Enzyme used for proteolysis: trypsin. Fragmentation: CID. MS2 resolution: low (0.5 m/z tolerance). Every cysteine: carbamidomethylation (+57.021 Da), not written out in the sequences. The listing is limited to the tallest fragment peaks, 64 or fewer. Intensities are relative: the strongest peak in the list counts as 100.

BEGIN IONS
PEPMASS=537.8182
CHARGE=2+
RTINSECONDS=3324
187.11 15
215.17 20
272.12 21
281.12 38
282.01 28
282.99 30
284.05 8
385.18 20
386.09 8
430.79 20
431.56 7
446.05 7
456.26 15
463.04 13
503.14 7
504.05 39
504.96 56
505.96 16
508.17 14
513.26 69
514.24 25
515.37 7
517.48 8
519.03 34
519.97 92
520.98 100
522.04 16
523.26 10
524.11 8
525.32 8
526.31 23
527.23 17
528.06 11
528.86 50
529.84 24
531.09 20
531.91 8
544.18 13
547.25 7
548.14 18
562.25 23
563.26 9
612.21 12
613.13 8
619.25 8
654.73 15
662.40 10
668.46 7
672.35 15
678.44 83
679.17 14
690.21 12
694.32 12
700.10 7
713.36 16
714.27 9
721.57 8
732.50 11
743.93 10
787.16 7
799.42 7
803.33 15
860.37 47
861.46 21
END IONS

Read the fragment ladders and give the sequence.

The precursor's neutral mass is 1073.622 Da, given m/z 537.8182 and charge 2+.

For the y series, read from the C-terminus and start from water plus a proton (19.018):
y2 272.12: +253.10 = possibly P + R
y3 385.18: +113.06 = L/I
y4 456.26: +71.08 = A
y5 513.26: +57.00 = G
y6 612.21: +98.95 = V
y7 713.36: +101.15 = T
y8 860.37: +147.01 = F
MH+ exceeds the last y ion by 214.26, corresponding to possibly D + V, or L/I + T

Here is the b series, read from the N-terminus and starting from a proton (1.007):
b2 215.17: +214.16 = possibly D + V, or L/I + T
b ion 562.25: +347.08 = residues left unassigned
b ion 619.25: +57.00 = G
b ion 803.33: +184.08 = possibly A + L/I, or P + S
Going from the last b ion to the whole peptide (MH+ minus water): 253.29 = possibly P + R

So far the sequence reads [214.16 Da]FTVGAL[253.10 Da], with masses in place of the unread parts. L is written for L/I.

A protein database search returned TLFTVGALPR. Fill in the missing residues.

214.16 = TL (calculated 214.132)
253.10 = PR (calculated 253.154)
The whole peptide comes to 1073.623 Da, against 1073.622 measured.

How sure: confident
Annotated peaks:
m/z 513.26: y5
m/z 528.86: parent-18(2+)
m/z 860.37: y8
m/z 514.24: y5 M+1
m/z 562.25: b5
m/z 272.12: y2
m/z 861.46: y8 M+1
m/z 385.18: y3
m/z 215.17: b2
m/z 430.79: y8(2+)
m/z 713.36: y7
m/z 672.35: b7-18
m/z 456.26: y4
m/z 803.33: b8
m/z 187.11: a2
m/z 544.18: b5-18
m/z 612.21: y6
m/z 563.26: b5 M+1
m/z 714.27: y7 M+1
m/z 619.25: b6